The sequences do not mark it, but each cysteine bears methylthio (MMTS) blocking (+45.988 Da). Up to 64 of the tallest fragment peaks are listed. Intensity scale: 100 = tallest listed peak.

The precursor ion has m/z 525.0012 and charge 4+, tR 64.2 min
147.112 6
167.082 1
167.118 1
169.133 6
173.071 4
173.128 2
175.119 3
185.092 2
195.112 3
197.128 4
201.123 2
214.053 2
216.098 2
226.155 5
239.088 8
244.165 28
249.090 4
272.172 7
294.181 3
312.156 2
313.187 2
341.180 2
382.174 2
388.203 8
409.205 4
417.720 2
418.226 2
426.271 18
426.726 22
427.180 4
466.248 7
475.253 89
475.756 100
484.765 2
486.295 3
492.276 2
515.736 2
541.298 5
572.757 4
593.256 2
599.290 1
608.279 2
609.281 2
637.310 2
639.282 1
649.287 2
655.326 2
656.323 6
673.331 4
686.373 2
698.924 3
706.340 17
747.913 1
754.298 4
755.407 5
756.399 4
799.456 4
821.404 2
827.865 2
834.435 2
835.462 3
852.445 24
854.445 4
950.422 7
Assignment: SQVKEEVCM(ox)SLKPEYHK
Probability: 0.90
Mods: oxidation on M9; Formula: C89H145N23O29S3; Theoretical neutral mass: 2095.9741 Da; Error: +0.8 ppm; Intensity explained: 3%; Cleavages seen: 5 of 16; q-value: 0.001; Taxon: Homo sapiens; Precursor neutral mass: 2095.976 Da; Order not shown by the fragments: S1-Q2, V3-K4, E5-V7, C8-K12, P13-H16
Assigned peaks:
m/z 147.112: y1
m/z 673.331: y5
m/z 649.287: y10++
m/z 827.865: y13++
m/z 216.098: b2

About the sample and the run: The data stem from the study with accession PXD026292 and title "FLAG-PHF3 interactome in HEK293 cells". The specimen is from Homo sapiens. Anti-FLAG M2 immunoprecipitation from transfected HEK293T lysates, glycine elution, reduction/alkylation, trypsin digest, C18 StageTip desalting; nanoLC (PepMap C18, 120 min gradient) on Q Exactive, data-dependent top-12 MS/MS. Sample details: strain: HEK293T; material: cells (anti-FLAG immunoprecipitate); time: 48 h after transfection. Protein cleavage by trypsin. Instrument and fragmentation method: Q Exactive, HCD.